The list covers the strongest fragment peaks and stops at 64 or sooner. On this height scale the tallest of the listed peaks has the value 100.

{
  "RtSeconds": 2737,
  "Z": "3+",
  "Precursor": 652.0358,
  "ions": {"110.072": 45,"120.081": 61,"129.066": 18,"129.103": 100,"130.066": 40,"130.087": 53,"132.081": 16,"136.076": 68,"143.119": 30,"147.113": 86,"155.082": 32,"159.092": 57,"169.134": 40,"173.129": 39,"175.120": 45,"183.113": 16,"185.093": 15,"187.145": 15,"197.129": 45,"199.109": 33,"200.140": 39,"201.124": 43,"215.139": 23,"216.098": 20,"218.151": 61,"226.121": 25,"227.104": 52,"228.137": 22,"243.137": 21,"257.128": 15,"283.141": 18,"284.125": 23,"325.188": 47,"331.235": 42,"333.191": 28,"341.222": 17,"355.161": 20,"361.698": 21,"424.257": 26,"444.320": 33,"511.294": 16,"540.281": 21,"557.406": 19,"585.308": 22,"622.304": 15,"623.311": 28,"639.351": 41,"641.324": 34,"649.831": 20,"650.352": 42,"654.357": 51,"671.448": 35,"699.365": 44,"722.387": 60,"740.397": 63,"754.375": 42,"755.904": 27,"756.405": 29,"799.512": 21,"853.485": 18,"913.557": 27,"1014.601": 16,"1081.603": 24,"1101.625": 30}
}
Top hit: VPVQSQTLSTNQNLLLAK
Match confidence: 0.98
Molecular formula: C85H148N24O28 | Intensity explained: 47% | Bonds covered: 15 of 17 | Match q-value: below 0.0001 | Residues the ladder does not order: V1-P2, V3-Q4
Fragment annotation:
129.103 y1-H2O
147.113 y1
740.397 b7
218.151 y2
722.387 b7-H2O
130.087 y1-NH3
325.188 int(PVQ)
197.129 b2
201.124 y2-NH3
331.235 y3
639.351 b6
169.134 a2
200.140 y2-H2O
671.448 y6
641.324 int(PVQSQT)
444.320 y4
1101.625 y10
913.557 y8
424.257 b4
540.281 int(PVQSQ)
799.512 y7
557.406 y5
853.485 b8
341.222 int(NLL)
1014.601 y9
511.294 b5

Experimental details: Protease for the digest: trypsin. Peptide fragmentation: HCD.